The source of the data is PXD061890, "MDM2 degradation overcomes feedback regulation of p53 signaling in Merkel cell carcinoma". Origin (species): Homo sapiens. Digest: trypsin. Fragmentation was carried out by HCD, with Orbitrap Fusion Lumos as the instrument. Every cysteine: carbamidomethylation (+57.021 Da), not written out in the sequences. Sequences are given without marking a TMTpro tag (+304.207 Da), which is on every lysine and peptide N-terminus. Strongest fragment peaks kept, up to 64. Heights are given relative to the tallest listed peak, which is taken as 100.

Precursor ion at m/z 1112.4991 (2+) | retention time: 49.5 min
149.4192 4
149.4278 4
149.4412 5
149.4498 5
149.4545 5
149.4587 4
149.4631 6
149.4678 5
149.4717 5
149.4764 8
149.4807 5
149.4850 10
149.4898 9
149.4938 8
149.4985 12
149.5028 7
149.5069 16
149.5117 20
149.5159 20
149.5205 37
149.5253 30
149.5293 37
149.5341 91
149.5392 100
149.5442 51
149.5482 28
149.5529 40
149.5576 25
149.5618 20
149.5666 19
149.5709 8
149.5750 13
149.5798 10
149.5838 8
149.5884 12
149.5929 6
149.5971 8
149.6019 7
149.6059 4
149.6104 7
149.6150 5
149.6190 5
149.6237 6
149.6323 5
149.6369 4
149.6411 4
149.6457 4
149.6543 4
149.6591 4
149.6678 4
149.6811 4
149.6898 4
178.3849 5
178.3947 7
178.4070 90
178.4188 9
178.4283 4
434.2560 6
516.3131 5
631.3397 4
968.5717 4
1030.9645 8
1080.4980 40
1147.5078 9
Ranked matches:
#1 EFSFM(+15.99)DEEEEDEIRV (prob. 0.90)
Formula: C89[13C]7H143N19[15N]2O37S; Monoisotopic mass: 2222.9850 Da; Bonds covered: 4 of 14; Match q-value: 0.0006; Organism: Homo sapiens; Measured neutral mass: 2222.984 Da; Order taken from the database: F2-D6, E12-V15
Peak annotations: 516.3131 [y4], 631.3397 [y5], 1147.5078 [y9], 434.2560 [b1], 1080.4980 [parent-CH4SO++]